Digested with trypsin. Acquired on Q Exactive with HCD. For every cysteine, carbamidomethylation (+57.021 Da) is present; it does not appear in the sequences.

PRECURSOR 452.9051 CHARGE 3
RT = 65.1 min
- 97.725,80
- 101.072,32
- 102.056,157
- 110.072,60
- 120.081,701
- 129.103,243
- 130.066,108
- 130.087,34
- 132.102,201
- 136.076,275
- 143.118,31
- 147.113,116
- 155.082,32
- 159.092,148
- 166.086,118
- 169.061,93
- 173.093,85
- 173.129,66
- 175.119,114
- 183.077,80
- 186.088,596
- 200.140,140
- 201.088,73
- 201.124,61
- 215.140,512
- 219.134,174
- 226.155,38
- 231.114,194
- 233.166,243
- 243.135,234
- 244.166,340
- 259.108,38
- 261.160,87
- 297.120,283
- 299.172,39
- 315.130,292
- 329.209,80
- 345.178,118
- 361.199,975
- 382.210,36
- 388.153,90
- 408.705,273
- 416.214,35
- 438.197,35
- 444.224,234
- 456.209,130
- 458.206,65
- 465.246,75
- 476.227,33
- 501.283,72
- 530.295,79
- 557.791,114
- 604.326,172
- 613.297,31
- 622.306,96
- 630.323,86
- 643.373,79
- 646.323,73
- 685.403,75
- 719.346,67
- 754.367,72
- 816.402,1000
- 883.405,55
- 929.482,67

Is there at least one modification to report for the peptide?
Nope.

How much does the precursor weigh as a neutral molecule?
By the relation M = (m/z − 1.00728) × 3, M is 1355.693 Da.

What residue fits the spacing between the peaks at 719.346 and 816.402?
Gap 97.056: proline (P), residue mass 97.053.

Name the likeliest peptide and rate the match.
1) LEANIPDKDWR 99%

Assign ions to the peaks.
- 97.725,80 [unassigned]
- 101.072,32 [unassigned]
- 102.056,157 [immonium E]
- 110.072,60 [unassigned]
- 120.081,701 [unassigned]
- 129.103,243 [unassigned]
- 130.066,108 [unassigned]
- 130.087,34 [unassigned]
- 132.102,201 [unassigned]
- 136.076,275 [unassigned]
- 143.118,31 [unassigned]
- 147.113,116 [unassigned]
- 155.082,32 [unassigned]
- 159.092,148 [immonium W]
- 166.086,118 [unassigned]
- 169.061,93 [unassigned]
- 173.093,85 [unassigned]
- 173.129,66 [unassigned]
- 175.119,114 [y1]
- 183.077,80 [unassigned]
- 186.088,596 [unassigned]
- 200.140,140 [unassigned]
- 201.088,73 [unassigned]
- 201.124,61 [unassigned]
- 215.140,512 [a2]
- 219.134,174 [unassigned]
- 226.155,38 [unassigned]
- 231.114,194 [unassigned]
- 233.166,243 [unassigned]
- 243.135,234 [b2]
- 244.166,340 [unassigned]
- 259.108,38 [unassigned]
- 261.160,87 [unassigned]
- 297.120,283 [internal-EAN-H2O]
- 299.172,39 [internal-ANI]
- 315.130,292 [internal-EAN]
- 329.209,80 [unassigned]
- 345.178,118 [unassigned]
- 361.199,975 [y2]
- 382.210,36 [unassigned]
- 388.153,90 [unassigned]
- 408.705,273 [y6 2+]
- 416.214,35 [unassigned]
- 438.197,35 [unassigned]
- 444.224,234 [unassigned]
- 456.209,130 [internal-PDKD]
- 458.206,65 [unassigned]
- 465.246,75 [y7 2+]
- 476.227,33 [y3]
- 501.283,72 [unassigned]
- 530.295,79 [unassigned]
- 557.791,114 [y9 2+]
- 604.326,172 [y4]
- 613.297,31 [y10-H2O 2+]
- 622.306,96 [y10 2+]
- 630.323,86 [unassigned]
- 643.373,79 [unassigned]
- 646.323,73 [unassigned]
- 685.403,75 [unassigned]
- 719.346,67 [y5]
- 754.367,72 [unassigned]
- 816.402,1000 [y6]
- 883.405,55 [unassigned]
- 929.482,67 [y7]

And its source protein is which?
Uncharacterized protein (NEMVEDRAFT_v1g239775, A7RPG7), residues 155 to 165.

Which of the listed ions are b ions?
b2.

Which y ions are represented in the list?
y1, y2, y3, y4, y5, y6, y7, y9 and y10.